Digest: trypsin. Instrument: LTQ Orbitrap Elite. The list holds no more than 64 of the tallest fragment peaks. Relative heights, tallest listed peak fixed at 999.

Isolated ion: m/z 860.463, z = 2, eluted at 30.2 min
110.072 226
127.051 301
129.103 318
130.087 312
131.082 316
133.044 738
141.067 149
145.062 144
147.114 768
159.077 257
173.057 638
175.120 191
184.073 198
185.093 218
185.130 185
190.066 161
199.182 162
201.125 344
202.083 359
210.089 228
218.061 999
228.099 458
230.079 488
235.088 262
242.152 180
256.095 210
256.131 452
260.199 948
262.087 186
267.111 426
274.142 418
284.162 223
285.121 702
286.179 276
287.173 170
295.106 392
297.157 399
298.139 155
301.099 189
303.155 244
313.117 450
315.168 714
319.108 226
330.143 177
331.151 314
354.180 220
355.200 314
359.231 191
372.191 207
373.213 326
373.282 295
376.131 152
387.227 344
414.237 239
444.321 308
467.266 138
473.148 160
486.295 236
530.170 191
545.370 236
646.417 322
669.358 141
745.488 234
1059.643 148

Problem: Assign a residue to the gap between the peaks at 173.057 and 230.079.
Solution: The residue mass of glycine (G) is 57.021, which matches the gap of 57.022.

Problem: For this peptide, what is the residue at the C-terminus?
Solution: Residue: lysine (K).

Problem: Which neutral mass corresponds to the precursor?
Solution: 1718.911 Da. Working: subtract the proton mass 1.00728 from the m/z, then multiply by 2.

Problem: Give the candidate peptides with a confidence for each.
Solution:
1. GDGTC[Carbamidomethyl]GINSIVTTAIIK, 0.99

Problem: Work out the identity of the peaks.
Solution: y1-H2O+ 129.103, y1-NH3+ 130.087, immonium C(cam) 133.044, a2+ 145.062, y1+ 147.114, b2+ 173.057, a3+ 202.083, b3+ 230.079, internal-TTA-H2O 256.131, y2+ 260.199, internal-TTA 274.142, internal-TAI 286.179, internal-INS-H2O 297.157, internal-GTC[Carbamidomethyl]-H2O 301.099, b4-H2O+ 313.117, internal-INS 315.168, internal-GTC[Carbamidomethyl] 319.108, internal-GINS 372.191, internal-VTTA 373.213, y3+ 373.282, internal-GTC[Carbamidomethyl]G 376.131, internal-TTAI 387.227, internal-NSIV 414.237, y4+ 444.321, b5-H2O+ 473.148, b6-H2O+ 530.170, y5+ 545.370, y6+ 646.417, y7+ 745.488, y10+ 1059.643